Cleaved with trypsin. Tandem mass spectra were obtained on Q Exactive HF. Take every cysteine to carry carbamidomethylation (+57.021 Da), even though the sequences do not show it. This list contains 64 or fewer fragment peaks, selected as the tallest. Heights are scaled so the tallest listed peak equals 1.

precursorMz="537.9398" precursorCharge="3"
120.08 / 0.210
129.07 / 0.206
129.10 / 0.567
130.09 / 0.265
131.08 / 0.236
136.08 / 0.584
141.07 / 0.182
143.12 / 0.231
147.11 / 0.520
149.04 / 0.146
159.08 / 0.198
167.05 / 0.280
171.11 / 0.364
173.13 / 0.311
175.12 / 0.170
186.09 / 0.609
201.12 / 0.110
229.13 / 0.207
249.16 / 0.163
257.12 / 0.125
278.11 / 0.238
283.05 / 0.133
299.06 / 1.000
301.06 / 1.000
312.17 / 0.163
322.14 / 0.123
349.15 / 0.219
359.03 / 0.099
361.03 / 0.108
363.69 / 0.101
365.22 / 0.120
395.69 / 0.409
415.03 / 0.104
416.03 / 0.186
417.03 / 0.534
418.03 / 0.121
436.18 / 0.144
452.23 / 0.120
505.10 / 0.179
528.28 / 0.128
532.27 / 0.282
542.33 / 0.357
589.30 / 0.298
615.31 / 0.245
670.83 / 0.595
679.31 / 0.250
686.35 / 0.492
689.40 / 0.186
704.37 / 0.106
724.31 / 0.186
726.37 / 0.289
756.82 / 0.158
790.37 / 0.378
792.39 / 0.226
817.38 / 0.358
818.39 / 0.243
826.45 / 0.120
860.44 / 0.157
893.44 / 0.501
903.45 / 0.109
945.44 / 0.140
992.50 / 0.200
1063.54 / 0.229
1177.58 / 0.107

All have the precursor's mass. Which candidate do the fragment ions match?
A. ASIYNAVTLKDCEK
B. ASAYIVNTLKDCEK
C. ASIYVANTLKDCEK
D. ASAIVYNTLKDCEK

Best fit: A
Matched fragment ions of the b and y series: 12 for A, 6 for B, 9 for C and 6 for D.

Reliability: firm
What each peak is: 129.10 -> y1-H2O, 130.09 -> y1-NH3, 131.08 -> a2, 136.08 -> imm Y, 141.07 -> b2-H2O, 147.11 -> y1, 159.08 -> b2, 349.15 -> int YNA, 436.18 -> y3, 532.27 -> y9++, 589.30 -> y10++, 670.83 -> y11++, 679.31 -> y5, 792.39 -> y6, 893.44 -> y7, 992.50 -> y8, 1063.54 -> y9, 1177.58 -> y10